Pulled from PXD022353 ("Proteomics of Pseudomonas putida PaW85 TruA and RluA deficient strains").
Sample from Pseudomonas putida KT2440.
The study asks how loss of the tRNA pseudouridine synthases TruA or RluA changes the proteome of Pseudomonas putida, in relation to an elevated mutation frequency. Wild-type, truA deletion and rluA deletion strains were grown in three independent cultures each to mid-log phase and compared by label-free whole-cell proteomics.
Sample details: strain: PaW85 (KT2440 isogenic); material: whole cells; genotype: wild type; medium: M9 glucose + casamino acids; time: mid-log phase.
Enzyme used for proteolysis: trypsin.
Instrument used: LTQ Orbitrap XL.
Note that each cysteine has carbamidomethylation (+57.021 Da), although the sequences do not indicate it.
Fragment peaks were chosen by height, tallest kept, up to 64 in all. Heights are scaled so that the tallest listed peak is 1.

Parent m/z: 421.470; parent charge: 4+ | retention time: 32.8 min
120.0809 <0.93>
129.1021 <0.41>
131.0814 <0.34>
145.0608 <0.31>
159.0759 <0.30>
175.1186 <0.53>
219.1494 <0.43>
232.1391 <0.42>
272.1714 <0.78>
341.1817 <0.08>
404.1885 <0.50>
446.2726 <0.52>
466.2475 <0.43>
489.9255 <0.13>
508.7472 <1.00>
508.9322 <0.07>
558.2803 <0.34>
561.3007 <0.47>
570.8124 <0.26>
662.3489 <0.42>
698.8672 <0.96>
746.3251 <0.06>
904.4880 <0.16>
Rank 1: ASGAGGQHINKTDSAIR, 99%
Mods: none | Formula: C68H115N25O25 | Calculated mass: 1681.8496 Da | Intensity explained: 48% | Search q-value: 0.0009
Ions assigned: 175.12 y1; 446.27 y4; 561.30 y5; 662.35 y6; 904.49 y8; 698.87 y13++; 466.25 y13+++; 489.93 y14+++; 508.93 y15+++; 159.08 b2; 341.18 b11+++; 131.08 a2; 145.06 internal-SG